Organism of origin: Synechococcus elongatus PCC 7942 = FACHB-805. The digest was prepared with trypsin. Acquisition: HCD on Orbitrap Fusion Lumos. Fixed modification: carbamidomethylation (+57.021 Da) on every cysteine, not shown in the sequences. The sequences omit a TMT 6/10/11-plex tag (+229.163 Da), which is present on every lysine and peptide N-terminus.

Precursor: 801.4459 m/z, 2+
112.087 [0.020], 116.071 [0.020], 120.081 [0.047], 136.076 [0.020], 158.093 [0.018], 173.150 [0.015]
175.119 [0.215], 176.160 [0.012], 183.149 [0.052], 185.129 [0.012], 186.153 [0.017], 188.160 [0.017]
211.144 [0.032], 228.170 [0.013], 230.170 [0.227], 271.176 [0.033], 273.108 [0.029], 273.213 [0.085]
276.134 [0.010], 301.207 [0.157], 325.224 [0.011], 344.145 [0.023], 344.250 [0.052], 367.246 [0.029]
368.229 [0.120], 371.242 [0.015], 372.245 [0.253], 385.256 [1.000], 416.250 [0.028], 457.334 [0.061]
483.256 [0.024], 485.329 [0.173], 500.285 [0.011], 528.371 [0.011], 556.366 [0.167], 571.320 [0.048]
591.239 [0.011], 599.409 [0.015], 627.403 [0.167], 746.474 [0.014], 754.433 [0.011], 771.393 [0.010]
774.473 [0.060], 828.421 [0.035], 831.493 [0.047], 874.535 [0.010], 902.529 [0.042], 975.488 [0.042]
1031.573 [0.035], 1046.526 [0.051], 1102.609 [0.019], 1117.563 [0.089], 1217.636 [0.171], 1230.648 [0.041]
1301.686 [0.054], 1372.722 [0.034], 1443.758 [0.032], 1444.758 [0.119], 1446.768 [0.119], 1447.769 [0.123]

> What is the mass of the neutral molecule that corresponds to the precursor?
1600.877 Da, where the mass equals 2 times (m/z − 1.00728).

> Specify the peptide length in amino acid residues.
14 amino acid residues.

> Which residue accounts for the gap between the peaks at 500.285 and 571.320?
Measured gap 71.035 versus residue mass 71.037: a match to alanine (A).

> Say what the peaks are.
{"imm R-NH3": 112.087, "imm F": 120.081, "y1-NH3": 158.093, "y1": 175.119, "internal PL-CO": 183.149, "internal AI": 185.129, "internal PL": 211.144, "tag ion": 230.170, "y2-NH3": 271.176, "a1": 273.213, "internal AFG": 276.134, "b1": 301.207, "a2": 344.250, "y3-H2O": 367.246, "y3-NH3": 368.229, "b2": 372.245, "y3": 385.256, "a3": 457.334, "y4-NH3": 483.256, "b3": 485.329, "y4": 500.285, "a4": 528.371, "b4": 556.366, "y5": 571.320, "a5": 599.409, "b5": 627.403, "a6": 746.474, "y7": 771.393, "b6": 774.473, "y8": 828.421, "b7": 831.493, "a8": 874.535, "b8": 902.529, "y9": 975.488, "b9": 1031.573, "y10": 1046.526, "b10": 1102.609, "y11": 1117.563, "b11": 1217.636, "y12": 1230.648, "y13": 1301.686}

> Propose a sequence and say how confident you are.
1. AAIAAFGAEADPLR, probability 99%

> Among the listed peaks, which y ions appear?
y1, y3, y4, y5, y7, y8, y9, y10, y11, y12 and y13.